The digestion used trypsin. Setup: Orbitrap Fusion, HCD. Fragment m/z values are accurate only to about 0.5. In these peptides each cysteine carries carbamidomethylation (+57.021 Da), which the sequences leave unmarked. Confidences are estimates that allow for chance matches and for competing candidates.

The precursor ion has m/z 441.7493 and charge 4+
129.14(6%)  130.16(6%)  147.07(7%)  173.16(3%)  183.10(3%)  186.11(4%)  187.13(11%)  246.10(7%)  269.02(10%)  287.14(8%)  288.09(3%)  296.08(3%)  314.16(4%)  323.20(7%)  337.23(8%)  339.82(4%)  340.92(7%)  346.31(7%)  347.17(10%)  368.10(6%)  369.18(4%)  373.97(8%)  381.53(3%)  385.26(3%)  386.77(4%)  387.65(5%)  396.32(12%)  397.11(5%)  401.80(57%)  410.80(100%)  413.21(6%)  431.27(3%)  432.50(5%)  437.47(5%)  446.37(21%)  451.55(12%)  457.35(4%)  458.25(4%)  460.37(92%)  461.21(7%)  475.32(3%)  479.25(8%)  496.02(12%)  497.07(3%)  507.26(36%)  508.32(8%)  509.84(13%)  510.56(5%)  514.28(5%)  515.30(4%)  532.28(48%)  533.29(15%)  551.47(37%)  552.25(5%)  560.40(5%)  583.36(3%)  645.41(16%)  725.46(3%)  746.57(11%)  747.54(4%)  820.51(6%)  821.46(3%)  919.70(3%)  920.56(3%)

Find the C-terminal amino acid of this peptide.
The residue is lysine (K).

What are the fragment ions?
147.07 -> y1+ +K | 246.10 -> y2+ +V | 347.17 -> y3+ +T | 475.32 -> y4+ +Q | 532.28 -> y5+ +G | 645.41 -> y6+ +I | 323.20 -> y6++ | 507.26 -> b4+ | 820.51 -> b7+ +PSE | 410.80 -> b7++ | 460.37 -> b8++ +V | 509.84 -> b9++ +V | 560.40 -> b10++ +T | 457.35 -> y4-H2O+ | 514.28 -> y5-H2O+ | 337.23 -> b6-H2O++ | 551.47 -> b10-H2O++ | 479.25 -> a4+ | 451.55 -> b8-H2O++ or b8-NH3++ | 746.57 -> y14-NH3++ or y7+ | 508.32 -> b4+ iso1 | 533.29 -> y5+ iso1 | 821.46 -> b7+ iso1

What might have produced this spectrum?
1. RVNHPSEVVTIGQTVK (0.99)

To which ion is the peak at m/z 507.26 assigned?
Peak m/z 507.26 -> b4+: the first 4 residues (RVNH), charge 1+.